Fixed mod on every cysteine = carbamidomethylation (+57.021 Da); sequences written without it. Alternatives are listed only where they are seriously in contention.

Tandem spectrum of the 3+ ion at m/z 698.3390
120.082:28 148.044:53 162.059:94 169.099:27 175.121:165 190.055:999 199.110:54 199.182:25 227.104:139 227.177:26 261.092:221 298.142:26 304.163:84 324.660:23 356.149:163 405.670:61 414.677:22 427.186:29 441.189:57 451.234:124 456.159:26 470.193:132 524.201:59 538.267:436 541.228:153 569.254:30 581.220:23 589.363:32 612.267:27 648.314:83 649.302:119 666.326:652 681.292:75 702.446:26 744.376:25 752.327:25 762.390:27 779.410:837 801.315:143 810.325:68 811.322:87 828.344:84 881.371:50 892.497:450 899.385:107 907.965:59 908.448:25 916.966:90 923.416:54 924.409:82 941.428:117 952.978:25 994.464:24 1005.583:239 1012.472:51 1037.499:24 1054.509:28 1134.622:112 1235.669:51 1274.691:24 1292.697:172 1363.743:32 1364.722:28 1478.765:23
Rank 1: (+42.01)-M(+15.99)APEENAGTELLLQSFER (99%)
PTMs: acetylation on the N-terminus and oxidation on M1
Monoisotopic mass: 2091.9783 Da
Precursor error: +8.1 ppm
Explained intensity: 81%
Backbone bonds with an ion: 14 of 17
Measured neutral mass: 2091.995 Da
Identified fragments: 175.121 = y1 +R, 304.163 = y2 +E, 451.234 = y3 +F, 538.267 = y4 +S, 666.326 = y5 +Q, 779.410 = y6 +L, 892.497 = y7 +L, 1005.583 = y8 +L, 1134.622 = y9 +E, 1235.669 = y10 +T, 1292.697 = y11 +G, 1363.743 = y12 +A, 916.966 = y16^2, 190.055 = b1 +(+42.01)-M(+15.99), 261.092 = b2 +A, 801.315 = b7, 648.314 = y5-18, 649.302 = y5-17, 324.660 = y5-18^2, 762.390 = y6-17, 1274.691 = y11-18, 907.965 = y16-18^2, 908.448 = y16-17^2, 162.059 = a1, 169.099 = internal AP, 199.110 = internal PE-28, 199.182 = internal LL-28, 227.104 = internal PE, 227.177 = internal LL, 298.142 = internal APE, 356.149 = internal PEE, 427.186 = internal APEE, 470.193 = internal PEEN, 541.228 = internal PEENA, 120.082 = imm. F

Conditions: The origin of the sample is Homo sapiens. enzyme=trypsin. Fragmentation = HCD.